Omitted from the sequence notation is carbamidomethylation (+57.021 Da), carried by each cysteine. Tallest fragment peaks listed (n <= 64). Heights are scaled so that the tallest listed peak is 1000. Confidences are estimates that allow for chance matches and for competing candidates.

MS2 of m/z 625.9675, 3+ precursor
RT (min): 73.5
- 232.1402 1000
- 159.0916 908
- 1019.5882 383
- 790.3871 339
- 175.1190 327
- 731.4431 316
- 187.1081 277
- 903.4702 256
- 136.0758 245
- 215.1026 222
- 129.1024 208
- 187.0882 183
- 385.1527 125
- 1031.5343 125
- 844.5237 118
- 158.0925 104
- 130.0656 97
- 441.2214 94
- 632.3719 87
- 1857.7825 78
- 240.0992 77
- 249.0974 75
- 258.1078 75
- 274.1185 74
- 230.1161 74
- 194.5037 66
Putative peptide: ESWVDVEQLYSVHER
Confidence: 90%
PTMs: none; Formula: C83H122N22O28; Theoretical neutral mass: 1874.8799 Da; Mass error: +0.4 ppm; Bond coverage: 5 of 14; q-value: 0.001; Order not shown by the fragments: E1-E7, Y10-V12, H13-E14
Peaks accounted for:
- 232.1402 1000 none
- 159.0916 908 immonium W
- 1019.5882 383 none
- 790.3871 339 y6
- 175.1190 327 y1
- 731.4431 316 none
- 187.1081 277 internal SV
- 903.4702 256 y7
- 136.0758 245 immonium Y
- 215.1026 222 internal VD
- 129.1024 208 none
- 187.0882 183 none
- 385.1527 125 b3-18
- 1031.5343 125 y8
- 844.5237 118 none
- 158.0925 104 y1-17
- 130.0656 97 none
- 441.2214 94 y3
- 632.3719 87 none
- 1857.7825 78 none
- 240.0992 77 internal EQ-18
- 249.0974 75 none
- 258.1078 75 internal EQ
- 274.1185 74 internal SW
- 230.1161 74 internal EQ-28
- 194.5037 66 none

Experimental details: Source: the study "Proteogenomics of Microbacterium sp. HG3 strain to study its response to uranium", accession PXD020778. organism=Microbacterium sp. Conditions of this sample: strain: HG3. Digestion protease: trypsin. Recorded on Q Exactive HF.